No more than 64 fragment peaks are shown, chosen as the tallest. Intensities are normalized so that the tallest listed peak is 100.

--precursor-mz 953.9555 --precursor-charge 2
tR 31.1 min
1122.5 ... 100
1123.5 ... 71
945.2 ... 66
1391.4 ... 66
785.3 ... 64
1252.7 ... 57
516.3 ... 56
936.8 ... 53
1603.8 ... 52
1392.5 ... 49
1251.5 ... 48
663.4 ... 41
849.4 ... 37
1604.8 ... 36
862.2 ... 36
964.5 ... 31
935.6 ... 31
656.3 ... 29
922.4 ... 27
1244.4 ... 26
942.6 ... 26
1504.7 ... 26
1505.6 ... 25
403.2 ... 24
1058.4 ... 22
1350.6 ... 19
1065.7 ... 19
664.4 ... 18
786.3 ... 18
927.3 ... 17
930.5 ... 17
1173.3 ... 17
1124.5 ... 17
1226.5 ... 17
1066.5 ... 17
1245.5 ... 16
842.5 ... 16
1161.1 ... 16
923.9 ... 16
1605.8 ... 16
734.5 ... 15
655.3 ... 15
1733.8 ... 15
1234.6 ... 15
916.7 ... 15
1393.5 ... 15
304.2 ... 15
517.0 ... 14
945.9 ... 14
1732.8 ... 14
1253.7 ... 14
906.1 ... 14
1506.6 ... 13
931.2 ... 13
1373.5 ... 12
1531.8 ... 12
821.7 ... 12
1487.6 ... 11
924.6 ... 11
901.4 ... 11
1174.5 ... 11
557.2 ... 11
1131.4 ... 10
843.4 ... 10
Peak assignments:
m/z 1122.5: y10
m/z 1123.5: y10 iso1
m/z 945.2: parent-H2O^2
m/z 785.3: b7
m/z 516.3: y4
m/z 1603.8: b15
m/z 1251.5: y11
m/z 663.4: y5
m/z 849.4: y7
m/z 1604.8: b15 iso1
m/z 862.2: y15^2
m/z 964.5: y8
m/z 656.3: b6
m/z 1244.4: b12
m/z 1504.7: b14
m/z 1505.6: b14 iso1
m/z 403.2: y3
m/z 1058.4: b10
m/z 1350.6: y12
m/z 664.4: y5 iso1
m/z 786.3: b7 iso1
m/z 1226.5: b12-H2O
m/z 1245.5: b12 iso1
m/z 842.5: b8
m/z 734.5: y6
m/z 1733.8: b16 iso1
m/z 1234.6: y11-NH3
m/z 304.2: y2
m/z 1732.8: b16
m/z 1373.5: b13-H2O
m/z 1487.6: b14-NH3
m/z 557.2: b5
m/z 843.4: b8 iso1
Assignment: AIQEDVEGTDDAFLVER
Estimated probability: 0.99
Alternative assignments: none
Precursor mass error: +0.4 ppm
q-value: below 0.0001
Measured neutral mass: 1905.896 Da

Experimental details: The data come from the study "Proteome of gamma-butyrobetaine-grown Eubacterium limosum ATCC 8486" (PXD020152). Sampled organism(s): Eubacterium limosum. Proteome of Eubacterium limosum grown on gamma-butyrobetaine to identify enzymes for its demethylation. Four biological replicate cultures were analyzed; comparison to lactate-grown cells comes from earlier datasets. Experimental condition: strain: ATCC 8486; genome: CP019962.1; material: cells; treatment: gamma-butyrobetaine as growth substrate; dose: 50 mM; medium: defined anaerobic low salt medium. The enzyme used for digestion was trypsin. MS/MS acquired on Orbitrap Fusion. MS2 resolution: low (0.5 m/z tolerance).